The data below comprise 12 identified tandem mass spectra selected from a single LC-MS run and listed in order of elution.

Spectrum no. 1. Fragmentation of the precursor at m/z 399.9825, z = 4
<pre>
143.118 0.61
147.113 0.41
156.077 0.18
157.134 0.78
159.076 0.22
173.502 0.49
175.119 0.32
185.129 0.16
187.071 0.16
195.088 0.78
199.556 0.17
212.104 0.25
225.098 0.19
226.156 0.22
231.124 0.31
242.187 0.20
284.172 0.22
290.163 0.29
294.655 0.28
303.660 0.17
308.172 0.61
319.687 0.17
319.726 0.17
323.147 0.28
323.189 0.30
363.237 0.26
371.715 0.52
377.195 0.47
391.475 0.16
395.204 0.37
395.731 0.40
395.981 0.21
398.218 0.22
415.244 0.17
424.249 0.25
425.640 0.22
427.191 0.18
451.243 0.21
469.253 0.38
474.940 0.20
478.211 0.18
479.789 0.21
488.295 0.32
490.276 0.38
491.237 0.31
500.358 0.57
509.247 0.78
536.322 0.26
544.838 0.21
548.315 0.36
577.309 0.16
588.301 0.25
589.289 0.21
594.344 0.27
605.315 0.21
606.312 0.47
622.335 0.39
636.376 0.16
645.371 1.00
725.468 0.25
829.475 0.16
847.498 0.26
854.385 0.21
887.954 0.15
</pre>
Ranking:
1. HGISNLKLKHANHK 99%
Modified residues: none
Chemical formula: C70H117N25O18
Fragment annotation:
645.371 → y11++
195.088 → b2+
509.247 → b5+
308.172 → b3+
606.312 → y5+
377.195 → b4-H2O+
147.113 → y1+
395.731 → p-NH3++++
622.335 → b6+
469.253 → y4+
395.204 → b4+
488.295 → y8++
491.237 → b5-H2O+
323.189 → y11++++
290.163 → b3-H2O+
323.147 → int(HAN)
536.322 → y9-NH3++
847.498 → y7+
424.249 → y7++
398.218 → y3+
284.172 → y2+
451.243 → y4-H2O+
544.838 → y9++
395.981 → p-NH3++++ 13C
589.289 → y5-NH3+
242.187 → int(LK)
303.660 → y5++
636.376 → y11-H2O++

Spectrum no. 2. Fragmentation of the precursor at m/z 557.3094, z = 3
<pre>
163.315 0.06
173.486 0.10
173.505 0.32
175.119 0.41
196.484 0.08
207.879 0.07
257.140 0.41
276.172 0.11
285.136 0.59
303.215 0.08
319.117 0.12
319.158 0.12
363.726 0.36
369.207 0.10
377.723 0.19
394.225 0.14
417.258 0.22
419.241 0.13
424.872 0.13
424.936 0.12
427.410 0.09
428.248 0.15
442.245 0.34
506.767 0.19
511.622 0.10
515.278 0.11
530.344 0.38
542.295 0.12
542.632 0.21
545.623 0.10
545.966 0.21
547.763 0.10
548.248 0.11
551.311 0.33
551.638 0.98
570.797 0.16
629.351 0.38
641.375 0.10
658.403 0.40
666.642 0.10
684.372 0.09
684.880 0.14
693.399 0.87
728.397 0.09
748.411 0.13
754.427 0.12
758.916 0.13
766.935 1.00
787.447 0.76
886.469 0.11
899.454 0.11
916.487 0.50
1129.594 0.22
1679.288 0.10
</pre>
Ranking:
1. HFKKNVEEQLNKR 99%
Modified residues: none
Chemical formula: C73H120N24O21
Fragment annotation:
766.935 → y12++
551.638 → p-NH3+++
693.399 → y11++
787.447 → y6+
285.136 → b2+
916.487 → y7+
257.140 → a2+
175.119 → y1+
658.403 → y5+
629.351 → y10++
530.344 → y4+
442.245 → b7++
551.311 → p-H2O+++
417.258 → y3+
1129.594 → y9+
506.767 → b8++
377.723 → b6++
570.797 → b9++
684.880 → y11-NH3++
394.225 → y6++
748.411 → b12++
899.454 → y7-NH3+
276.172 → int(FK)
641.375 → y5-NH3+
369.207 → b6-NH3++
511.622 → y12+++
303.215 → y2+

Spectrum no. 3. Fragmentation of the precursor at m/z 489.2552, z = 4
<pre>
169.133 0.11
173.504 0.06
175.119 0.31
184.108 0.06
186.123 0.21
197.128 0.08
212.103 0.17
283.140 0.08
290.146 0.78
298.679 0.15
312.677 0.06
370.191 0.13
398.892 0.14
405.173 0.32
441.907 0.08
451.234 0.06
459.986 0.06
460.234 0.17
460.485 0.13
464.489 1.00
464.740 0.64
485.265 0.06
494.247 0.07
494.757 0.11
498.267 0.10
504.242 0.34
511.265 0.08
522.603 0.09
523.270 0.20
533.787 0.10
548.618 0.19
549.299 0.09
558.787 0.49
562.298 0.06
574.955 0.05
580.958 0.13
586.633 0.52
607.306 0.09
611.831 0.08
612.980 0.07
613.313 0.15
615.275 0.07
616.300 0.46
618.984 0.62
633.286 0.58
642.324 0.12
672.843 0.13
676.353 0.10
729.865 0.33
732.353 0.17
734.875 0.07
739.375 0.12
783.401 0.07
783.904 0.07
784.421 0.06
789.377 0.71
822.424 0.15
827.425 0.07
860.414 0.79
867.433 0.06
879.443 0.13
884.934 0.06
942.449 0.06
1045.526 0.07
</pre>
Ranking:
1. VPNGKNLDAGKAGVEVDDR 99%
Modified residues: none
Chemical formula: C81H136N26O30
Fragment annotation:
464.489 → y18++++
860.414 → y8+
290.146 → y2+
789.377 → y7+
464.740 → y18++++ 13C
618.984 → y18+++
633.286 → y5+
586.633 → y17+++
558.787 → y11++
616.300 → y12++
504.242 → y4+
729.865 → y14++
405.173 → y3+
175.119 → y1+
186.123 → int(GK)
523.270 → y10++
548.618 → y16+++
732.353 → y6+
212.103 → int(PN)
822.424 → y16++
672.843 → y13++
879.443 → y17++
169.133 → a2+
494.757 → y9++
611.831 → b13++
197.128 → b2+
511.265 → int(PNGKN)
615.275 → y5-H2O+
1045.526 → y10+
184.108 → int(PN-CO)

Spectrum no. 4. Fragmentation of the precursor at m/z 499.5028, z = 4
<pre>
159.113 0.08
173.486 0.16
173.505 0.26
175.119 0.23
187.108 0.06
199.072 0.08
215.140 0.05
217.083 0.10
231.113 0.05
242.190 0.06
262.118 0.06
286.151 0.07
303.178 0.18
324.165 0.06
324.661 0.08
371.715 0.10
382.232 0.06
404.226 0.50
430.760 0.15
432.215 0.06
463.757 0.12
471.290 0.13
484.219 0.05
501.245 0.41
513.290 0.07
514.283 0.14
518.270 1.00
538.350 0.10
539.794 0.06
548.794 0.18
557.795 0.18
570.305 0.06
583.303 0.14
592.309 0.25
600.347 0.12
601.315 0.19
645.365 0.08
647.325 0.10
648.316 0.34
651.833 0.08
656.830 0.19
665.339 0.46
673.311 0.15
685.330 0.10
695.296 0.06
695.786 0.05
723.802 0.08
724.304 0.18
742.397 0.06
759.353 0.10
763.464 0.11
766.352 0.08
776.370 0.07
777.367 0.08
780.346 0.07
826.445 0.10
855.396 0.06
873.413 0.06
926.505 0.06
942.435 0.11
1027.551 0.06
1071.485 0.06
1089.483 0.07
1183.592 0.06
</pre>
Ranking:
1. LKNARLDDTSSEFNTQR 99%
Modified residues: none
Chemical formula: C82H135N27O31
Fragment annotation:
518.270 → y4+
404.226 → y3+
665.339 → y5+
501.245 → y4-NH3+
648.316 → y5-NH3+
592.309 → b11-H2O++
175.119 → y1+
601.315 → b11++
656.830 → b12-H2O++
548.794 → b10-H2O++
303.178 → y2+
557.795 → b10++
514.283 → b9++
463.757 → b8++
217.083 → int(DT)
647.325 → y5-H2O+
199.072 → int(DT-H2O)
324.661 → y5-NH3++
776.370 → y6-H2O+
286.151 → y2-NH3+
926.505 → b8+
1027.551 → b9+
262.118 → int(FN)
242.190 → b2+
324.165 → y5-H2O++

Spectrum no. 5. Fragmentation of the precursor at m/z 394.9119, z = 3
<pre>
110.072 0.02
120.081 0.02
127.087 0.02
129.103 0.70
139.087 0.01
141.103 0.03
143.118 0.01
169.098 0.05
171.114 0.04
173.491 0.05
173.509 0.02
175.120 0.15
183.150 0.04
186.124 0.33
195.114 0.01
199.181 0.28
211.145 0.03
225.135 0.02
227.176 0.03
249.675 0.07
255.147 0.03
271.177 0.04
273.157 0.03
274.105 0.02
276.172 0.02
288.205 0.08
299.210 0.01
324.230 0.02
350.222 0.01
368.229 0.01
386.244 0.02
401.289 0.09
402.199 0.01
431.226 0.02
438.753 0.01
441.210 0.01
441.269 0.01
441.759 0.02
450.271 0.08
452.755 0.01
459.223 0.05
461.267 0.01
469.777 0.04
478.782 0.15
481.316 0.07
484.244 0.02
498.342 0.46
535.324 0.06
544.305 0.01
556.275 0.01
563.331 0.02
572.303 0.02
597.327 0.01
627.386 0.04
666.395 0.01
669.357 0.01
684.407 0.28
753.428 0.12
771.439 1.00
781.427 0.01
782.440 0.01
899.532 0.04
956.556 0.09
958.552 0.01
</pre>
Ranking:
1. IIGKSGEPLIR 99%
Modified residues: none
Chemical formula: C53H95N15O15
Fragment annotation:
771.439 → y7+
498.342 → y4+
186.124 → int(GK)
199.181 → a2+
684.407 → y6+
478.782 → y9++
175.120 → y1+
753.428 → y7-H2O+
956.556 → y9+
401.289 → y3+
450.271 → y8++
288.205 → y2+
481.316 → b5-H2O+
249.675 → y4++
535.324 → y10++
469.777 → y9-H2O++
899.532 → y8+
627.386 → y5+
171.114 → int(IG)
271.177 → y2-NH3+
183.150 → int(PL-CO)
211.145 → int(PL)
255.147 → int(GKS-H2O)
273.157 → int(GKS)
227.176 → b2+
386.244 → int(IGKS)
274.105 → int(SGE)
441.759 → y8-NH3++
324.230 → int(PLI)
782.440 → b8+
299.210 → int(IGK)
143.118 → int(IG-CO)
402.199 → int(KSGE)
666.395 → y6-H2O+
441.269 → y8-H2O++

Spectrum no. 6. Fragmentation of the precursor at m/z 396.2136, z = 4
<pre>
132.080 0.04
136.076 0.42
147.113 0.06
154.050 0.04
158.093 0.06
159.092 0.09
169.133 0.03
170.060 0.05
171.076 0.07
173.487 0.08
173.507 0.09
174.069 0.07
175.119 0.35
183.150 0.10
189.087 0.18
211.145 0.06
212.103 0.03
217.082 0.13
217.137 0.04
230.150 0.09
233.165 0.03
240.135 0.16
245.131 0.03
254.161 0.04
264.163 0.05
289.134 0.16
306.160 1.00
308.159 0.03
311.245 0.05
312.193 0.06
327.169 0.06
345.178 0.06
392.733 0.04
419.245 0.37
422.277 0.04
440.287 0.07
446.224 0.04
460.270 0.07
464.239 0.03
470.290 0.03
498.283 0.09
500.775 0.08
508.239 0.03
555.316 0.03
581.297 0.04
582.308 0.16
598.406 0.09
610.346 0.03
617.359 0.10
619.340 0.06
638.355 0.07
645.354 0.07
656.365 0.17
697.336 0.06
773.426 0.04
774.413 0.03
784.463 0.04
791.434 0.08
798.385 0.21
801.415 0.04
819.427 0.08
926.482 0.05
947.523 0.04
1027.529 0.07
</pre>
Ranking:
1. SEKPLTKTDYLMR 99%
Modified residues: none
Chemical formula: C69H116N18O22S
Fragment annotation:
306.160 → y2+
136.076 → imm(Y)
419.245 → y3+
175.119 → y1+
798.385 → y6+
189.087 → a2+
656.365 → b6+
289.134 → y2-NH3+
582.308 → y4+
217.082 → b2+
183.150 → int(PL-CO)
230.150 → int(TK)
500.775 → b9++
440.287 → int(KPLT)
1027.529 → y8+
638.355 → b6-H2O+
158.093 → y1-NH3+
211.145 → int(PL)
697.336 → y5+
312.193 → int(PLT)
327.169 → b3-H2O+
345.178 → b3+
619.340 → y10++
926.482 → y7+
784.463 → b7+
446.224 → int(TKTD)
392.733 → b7++
217.137 → int(LM-CO)
508.239 → int(KTDY)
555.316 → b5+
245.131 → int(LM)

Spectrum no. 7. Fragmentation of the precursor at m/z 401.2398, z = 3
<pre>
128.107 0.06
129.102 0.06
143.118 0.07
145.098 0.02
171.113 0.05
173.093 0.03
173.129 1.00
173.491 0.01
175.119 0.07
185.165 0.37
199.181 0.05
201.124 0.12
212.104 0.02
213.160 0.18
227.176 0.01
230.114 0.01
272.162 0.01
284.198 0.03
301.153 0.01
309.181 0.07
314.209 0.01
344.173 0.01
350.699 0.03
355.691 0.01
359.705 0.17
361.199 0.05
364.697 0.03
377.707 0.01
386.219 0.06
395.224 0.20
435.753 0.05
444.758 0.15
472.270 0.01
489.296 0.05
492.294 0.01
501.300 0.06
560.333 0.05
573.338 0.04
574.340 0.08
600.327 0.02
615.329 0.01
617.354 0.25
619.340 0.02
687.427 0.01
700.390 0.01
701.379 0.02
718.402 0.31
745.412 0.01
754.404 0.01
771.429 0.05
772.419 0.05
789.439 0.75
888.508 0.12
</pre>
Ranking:
1. SIIVATGAKWR 99%
Modified residues: none
Chemical formula: C55H92N16O14
Fragment annotation:
173.129 → a2+
789.439 → y7+
185.165 → int(IV-CO)
718.402 → y6+
617.354 → y5+
395.224 → y7++
213.160 → int(IV)
359.705 → y6++
444.758 → y8++
201.124 → b2+
888.508 → y8+
175.119 → y1+
309.181 → y5++
143.118 → int(VA-CO)
501.300 → y9++
386.219 → y7-H2O++
361.199 → y2+
772.419 → y7-NH3+
171.113 → int(VA)
199.181 → int(II-CO)
489.296 → y3+
771.429 → y7-H2O+
435.753 → y8-H2O++
560.333 → y4+
350.699 → y6-H2O++
284.198 → int(IVA)
173.093 → int(AT)
145.098 → int(AT-CO)
701.379 → y6-NH3+
600.327 → y5-NH3+
212.104 → int(ATG-H2O)
227.176 → int(II)
472.270 → y3-NH3+
301.153 → int(ATGA)
492.294 → y9-H2O++
700.390 → y6-H2O+
344.173 → y2-NH3+
272.162 → int(VAT)
314.209 → b3+
230.114 → int(ATG)

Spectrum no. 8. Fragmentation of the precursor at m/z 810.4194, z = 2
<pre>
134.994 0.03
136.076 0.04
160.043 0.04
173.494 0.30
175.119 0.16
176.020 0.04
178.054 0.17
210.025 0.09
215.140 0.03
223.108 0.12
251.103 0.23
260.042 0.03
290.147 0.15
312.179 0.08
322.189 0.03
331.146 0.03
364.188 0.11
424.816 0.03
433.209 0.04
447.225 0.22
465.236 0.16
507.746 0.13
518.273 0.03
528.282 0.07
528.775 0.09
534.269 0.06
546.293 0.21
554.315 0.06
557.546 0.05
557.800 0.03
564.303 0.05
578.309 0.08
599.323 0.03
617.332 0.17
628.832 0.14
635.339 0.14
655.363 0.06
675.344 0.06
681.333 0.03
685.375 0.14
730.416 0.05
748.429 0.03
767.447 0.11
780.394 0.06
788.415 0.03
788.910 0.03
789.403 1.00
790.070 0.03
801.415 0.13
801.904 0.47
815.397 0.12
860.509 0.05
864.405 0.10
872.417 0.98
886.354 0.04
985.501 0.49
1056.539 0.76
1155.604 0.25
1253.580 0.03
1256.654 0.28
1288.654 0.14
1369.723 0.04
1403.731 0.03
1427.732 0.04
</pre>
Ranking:
1. SYLTVAIGC(cam)TGGKHR 99%
Modified residues: carbamidomethylation on C9
Chemical formula: C69H114N22O21S
Fragment annotation:
872.417 → y8+
1056.539 → y10+
985.501 → y9+
801.904 → p-NH3++
1256.654 → y12+
1155.604 → y11+
251.103 → b2+
447.225 → b4-H2O+
546.293 → b5-H2O+
617.332 → b6-H2O+
465.236 → b4+
175.119 → y1+
628.832 → y12++
685.375 → y13++
635.339 → b6+
801.415 → p-H2O++
223.108 → a2+
815.397 → y7+
364.188 → b3+
528.775 → y10++
578.309 → y11++
312.179 → y2+
655.363 → y6+
554.315 → y5+
564.303 → b5+
730.416 → b7-H2O+
136.076 → imm(Y)
215.140 → int(LT)
748.429 → b7+
331.146 → int(IGC(cam))

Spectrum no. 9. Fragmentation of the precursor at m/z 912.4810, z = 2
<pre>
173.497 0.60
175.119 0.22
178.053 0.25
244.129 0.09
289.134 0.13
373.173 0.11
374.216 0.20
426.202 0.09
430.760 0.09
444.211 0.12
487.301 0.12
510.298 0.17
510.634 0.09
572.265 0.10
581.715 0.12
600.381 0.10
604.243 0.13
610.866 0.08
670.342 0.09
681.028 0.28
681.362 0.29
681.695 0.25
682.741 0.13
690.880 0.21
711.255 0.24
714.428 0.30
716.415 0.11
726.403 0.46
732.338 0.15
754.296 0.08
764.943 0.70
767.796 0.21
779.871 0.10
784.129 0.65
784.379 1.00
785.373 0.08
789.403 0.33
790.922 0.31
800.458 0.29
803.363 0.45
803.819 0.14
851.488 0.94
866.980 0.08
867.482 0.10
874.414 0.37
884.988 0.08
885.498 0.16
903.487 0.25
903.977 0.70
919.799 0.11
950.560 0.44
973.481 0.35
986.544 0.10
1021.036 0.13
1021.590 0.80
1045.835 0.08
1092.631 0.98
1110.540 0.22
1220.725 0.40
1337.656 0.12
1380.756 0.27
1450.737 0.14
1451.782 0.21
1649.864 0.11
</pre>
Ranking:
1. SGVEAC(cam)KAAVHNLLAQR 99%
Modified residues: carbamidomethylation on C6
Chemical formula: C76H130N26O24S
Fragment annotation:
1092.631 → y10+
851.488 → y7+
1021.590 → y9+
903.977 → p-NH3++
726.403 → y13++
950.560 → y8+
1220.725 → y11+
874.414 → b9+
973.481 → b10+
790.922 → y14++
714.428 → y6+
1380.756 → y12+
903.487 → p-H2O++
175.119 → y1+
1110.540 → b11+
1451.782 → y13+
690.880 → y12++
374.216 → y3+
732.338 → b7+
1450.737 → b14+
604.243 → b6+
289.134 → int(C(cam)K)
444.211 → b5+
487.301 → y4+
1337.656 → b13+
1649.864 → b16+
373.173 → b4+
600.381 → y5+
426.202 → b5-H2O+
244.129 → b3+
610.866 → y11++
785.373 → b8-H2O+

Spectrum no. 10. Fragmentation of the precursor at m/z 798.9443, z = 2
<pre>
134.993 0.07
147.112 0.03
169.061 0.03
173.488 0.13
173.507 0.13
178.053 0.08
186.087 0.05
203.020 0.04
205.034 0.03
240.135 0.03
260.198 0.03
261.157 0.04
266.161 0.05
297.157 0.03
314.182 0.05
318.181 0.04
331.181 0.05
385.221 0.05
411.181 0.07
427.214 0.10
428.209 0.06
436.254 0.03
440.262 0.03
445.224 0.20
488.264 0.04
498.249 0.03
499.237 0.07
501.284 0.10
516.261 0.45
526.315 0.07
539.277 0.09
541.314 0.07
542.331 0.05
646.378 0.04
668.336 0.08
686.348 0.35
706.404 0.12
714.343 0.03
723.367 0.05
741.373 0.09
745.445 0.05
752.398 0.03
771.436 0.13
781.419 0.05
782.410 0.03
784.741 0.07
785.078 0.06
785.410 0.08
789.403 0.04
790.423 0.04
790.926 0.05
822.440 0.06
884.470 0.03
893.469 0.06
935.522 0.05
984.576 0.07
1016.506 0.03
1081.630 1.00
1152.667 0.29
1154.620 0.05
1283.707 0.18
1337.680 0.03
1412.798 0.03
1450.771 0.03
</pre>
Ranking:
1. GQKMAPPQISAEVLK 99%
Modified residues: none
Chemical formula: C70H121N19O21S
Fragment annotation:
1081.630 → y10+
516.261 → b5+
1152.667 → y11+
445.224 → b4+
1283.707 → y12+
706.404 → y13++
427.214 → b4-H2O+
984.576 → y9+
541.314 → y10++
499.237 → b5-NH3+
331.181 → int(KMA)
314.182 → b3+
186.087 → b2+
488.264 → a5+
646.378 → y6+
297.157 → b3-NH3+
147.112 → y1+
260.198 → y2+
1450.771 → b14+
498.249 → b5-H2O+
1337.680 → b13+
169.061 → b2-NH3+
436.254 → int(PPQI)

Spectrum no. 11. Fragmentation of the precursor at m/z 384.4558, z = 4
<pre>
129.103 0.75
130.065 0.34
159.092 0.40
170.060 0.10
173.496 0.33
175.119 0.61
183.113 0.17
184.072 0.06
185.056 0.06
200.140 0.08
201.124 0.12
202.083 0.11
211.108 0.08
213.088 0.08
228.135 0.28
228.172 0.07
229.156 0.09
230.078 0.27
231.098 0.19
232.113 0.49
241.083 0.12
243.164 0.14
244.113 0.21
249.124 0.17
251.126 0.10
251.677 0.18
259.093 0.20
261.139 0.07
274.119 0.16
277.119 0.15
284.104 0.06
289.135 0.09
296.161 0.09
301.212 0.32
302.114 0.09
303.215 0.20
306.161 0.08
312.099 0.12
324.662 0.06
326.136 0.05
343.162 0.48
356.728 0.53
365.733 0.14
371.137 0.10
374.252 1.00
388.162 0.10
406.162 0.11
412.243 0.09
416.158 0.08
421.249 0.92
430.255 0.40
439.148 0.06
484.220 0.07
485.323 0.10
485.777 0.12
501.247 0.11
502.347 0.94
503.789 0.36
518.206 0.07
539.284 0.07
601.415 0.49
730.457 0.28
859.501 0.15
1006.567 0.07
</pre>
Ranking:
1. INDWFEEVKAKR 99%
Modified residues: none
Chemical formula: C70H107N19O20
Fragment annotation:
374.252 → y3+
502.347 → y4+
421.249 → y7-H2O++
175.119 → y1+
356.728 → y6-H2O++
601.415 → y5+
343.162 → b3+
159.092 → imm(W)
430.255 → y7++
503.789 → y8++
301.212 → y5++
730.457 → y6+
228.135 → b2+
230.078 → int(ND)
259.093 → int(EE)
303.215 → y2+
231.098 → int(EE-CO)
251.677 → y4++
249.124 → int(FE-CO)
274.119 → int(DW-CO)
277.119 → int(FE)
859.501 → y7+
365.733 → y6++
243.164 → y4-NH3++
241.083 → int(EE-H2O)
202.083 → int(ND-CO)
406.162 → int(FEE)
485.323 → y4-NH3+
302.114 → int(DW)
200.140 → a2+
211.108 → b2-NH3+
416.158 → int(NDW)
1006.567 → y8+
228.172 → int(VK)
326.136 → b3-NH3+

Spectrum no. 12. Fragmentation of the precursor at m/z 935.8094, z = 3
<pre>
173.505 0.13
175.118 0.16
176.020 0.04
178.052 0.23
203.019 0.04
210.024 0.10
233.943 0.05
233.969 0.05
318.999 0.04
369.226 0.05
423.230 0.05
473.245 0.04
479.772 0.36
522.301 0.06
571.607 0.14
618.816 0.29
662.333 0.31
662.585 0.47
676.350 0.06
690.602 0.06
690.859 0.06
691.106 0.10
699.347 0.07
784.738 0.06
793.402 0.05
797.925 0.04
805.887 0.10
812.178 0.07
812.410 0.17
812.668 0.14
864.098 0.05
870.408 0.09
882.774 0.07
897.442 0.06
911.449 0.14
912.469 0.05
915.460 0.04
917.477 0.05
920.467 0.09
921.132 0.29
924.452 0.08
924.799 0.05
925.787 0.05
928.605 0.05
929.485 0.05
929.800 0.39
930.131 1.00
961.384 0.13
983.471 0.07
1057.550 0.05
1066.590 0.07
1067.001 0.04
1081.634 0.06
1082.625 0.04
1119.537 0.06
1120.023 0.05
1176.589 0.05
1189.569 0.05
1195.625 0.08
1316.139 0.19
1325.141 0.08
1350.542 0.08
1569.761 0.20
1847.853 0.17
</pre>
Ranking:
1. VAQIRQQIEEATSDYDREKLQER 90%
Modified residues: none
Chemical formula: C117H193N37O43
Fragment annotation:
930.131 → p-NH3+++
929.800 → p-H2O+++
479.772 → y7++
618.816 → y9++
1569.761 → b14+
1316.139 → b22++
1847.853 → b16+
175.118 → y1+
805.887 → y13++
870.408 → y14++
924.452 → b16++
1195.625 → b10+
1066.590 → b9+
1119.537 → y18++
1067.001 → b18++

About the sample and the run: The enzyme used for digestion was trypsin. Fragmentation | HCD.